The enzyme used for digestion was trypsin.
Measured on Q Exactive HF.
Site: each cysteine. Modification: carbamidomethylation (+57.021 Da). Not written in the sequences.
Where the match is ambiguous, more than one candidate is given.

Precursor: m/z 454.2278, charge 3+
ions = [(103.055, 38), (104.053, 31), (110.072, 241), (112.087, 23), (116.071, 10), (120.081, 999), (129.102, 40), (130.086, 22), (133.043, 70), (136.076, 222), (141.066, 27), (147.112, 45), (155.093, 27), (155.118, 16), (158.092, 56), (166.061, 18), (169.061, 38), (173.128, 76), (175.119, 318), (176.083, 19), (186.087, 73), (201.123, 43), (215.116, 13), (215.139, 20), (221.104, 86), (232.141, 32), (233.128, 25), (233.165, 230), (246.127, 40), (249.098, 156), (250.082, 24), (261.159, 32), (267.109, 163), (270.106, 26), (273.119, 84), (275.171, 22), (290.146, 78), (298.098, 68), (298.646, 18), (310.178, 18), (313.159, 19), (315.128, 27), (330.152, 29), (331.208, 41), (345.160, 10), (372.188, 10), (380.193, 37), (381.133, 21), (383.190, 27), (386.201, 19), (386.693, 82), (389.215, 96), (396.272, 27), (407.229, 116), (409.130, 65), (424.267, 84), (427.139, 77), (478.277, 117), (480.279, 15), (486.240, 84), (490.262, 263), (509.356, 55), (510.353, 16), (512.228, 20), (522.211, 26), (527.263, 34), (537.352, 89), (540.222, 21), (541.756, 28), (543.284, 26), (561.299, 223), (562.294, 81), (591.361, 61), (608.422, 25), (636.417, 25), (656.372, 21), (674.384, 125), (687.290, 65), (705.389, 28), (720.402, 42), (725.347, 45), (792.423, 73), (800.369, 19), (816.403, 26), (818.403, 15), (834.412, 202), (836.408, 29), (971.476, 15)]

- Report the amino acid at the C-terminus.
  The residue is arginine (R).

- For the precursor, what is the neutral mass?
  Subtract 1.00728 from the m/z and multiply the result by 3: 1359.662 Da.

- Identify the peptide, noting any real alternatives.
    FIEHCLATVDR (prob. 99%)

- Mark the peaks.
  - F immonium, 120.081
- y1, 175.119
- y4, 490.262
- H immonium, 110.072
- a2, 233.165
- y5, 561.299
- y7, 834.412
- internal EH, 267.109
- internal EH-H2O, 249.098
- y6, 674.384
- y3, 389.215
- y2-NH3, 273.119
- y8++, 486.240
- y2, 290.146
- internal EHC, 427.139
- internal TV-CO, 173.128
- C(cam) immonium, 133.043
- internal HC, 298.098
- internal EHC-H2O, 409.130
- b5, 687.290
- y1-NH3, 158.092
- internal TV, 201.123
- internal IEH, 380.193
- b4, 527.263
- b2, 261.159
- y9-H2O++, 541.756
- y7-H2O, 816.403
- y5-H2O, 543.284
- R-NH3 immonium, 112.087
- internal IEHC, 540.222
- y6-H2O, 656.372
- b6, 800.369
- y8, 971.476
- internal CLA, 345.160
- b3-H2O, 372.188
Apparently also in the isolation window: ANELFVGR [z=2] - b2 186.087, y2 232.141, b3 315.128, y3 331.208, y4 478.277, y5 591.361, y6 720.402